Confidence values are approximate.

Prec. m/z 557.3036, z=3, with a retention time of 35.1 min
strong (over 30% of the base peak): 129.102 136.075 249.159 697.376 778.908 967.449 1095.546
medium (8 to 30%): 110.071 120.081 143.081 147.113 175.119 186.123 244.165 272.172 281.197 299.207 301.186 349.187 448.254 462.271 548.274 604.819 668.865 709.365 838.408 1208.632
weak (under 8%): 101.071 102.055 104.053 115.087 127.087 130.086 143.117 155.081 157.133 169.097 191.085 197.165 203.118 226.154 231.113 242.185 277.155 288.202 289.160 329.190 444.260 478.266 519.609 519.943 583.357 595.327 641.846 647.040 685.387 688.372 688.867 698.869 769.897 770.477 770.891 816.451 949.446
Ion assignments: {"Imm-E": 102.06, "Imm-F": 120.08, "int(GP-CO)": 127.09, "y(1)-H2O+": 129.10, "y(1)-NH3+": 130.09, "Imm-Y": 136.08, "y(1)+": 147.11, "int(GP)": 155.08, "int(GK)": 186.12, "y(2)-H2O+": 226.15, "int(KL)": 242.19, "y(2)+": 244.17, "a(2)+": 249.16, "b(2)+": 277.16, "int(GKL)": 299.21, "y(3)+": 301.19, "int(YGK)": 349.19, "b(4)-H2O+": 444.26, "y(4)+": 448.25, "b(4)+": 462.27, "y(13)+++": 519.61, "y(13)+++ isotope": 519.94, "y(9)++": 548.27, "y(5)+": 595.33, "y(10)++": 604.82, "y(11)++": 668.87, "y(12)-H2O++": 688.37, "y(12)-NH3++": 688.87, "y(12)++": 697.38, "y(6)+": 709.37, "y(13)-H2O++": 769.90, "y(13)++": 778.91, "y(7)+": 838.41, "y(8)-H2O+": 949.45, "y(8)+": 967.45, "y(9)+": 1095.55, "y(10)+": 1208.63}
Match: IYGKLKEENFFGPK - 99%
Mods: none
Chemical formula: C80H120N18O21
Monoisotopic mass: 1668.8875 Da
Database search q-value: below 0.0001
Protein match: Insulin-like growth factor 2 mRNA-binding protein 1 (IGF2BP1, Q9NZI8)
Species: Homo sapiens
Measured neutral mass: 1668.889 Da
Residues whose order the peaks leave open: none

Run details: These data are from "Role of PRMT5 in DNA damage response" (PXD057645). Taxonomy: Homo sapiens. Protein cleavage by trypsin. Mass spectrometer: Orbitrap Exploris 240. Fragmentation method: HCD.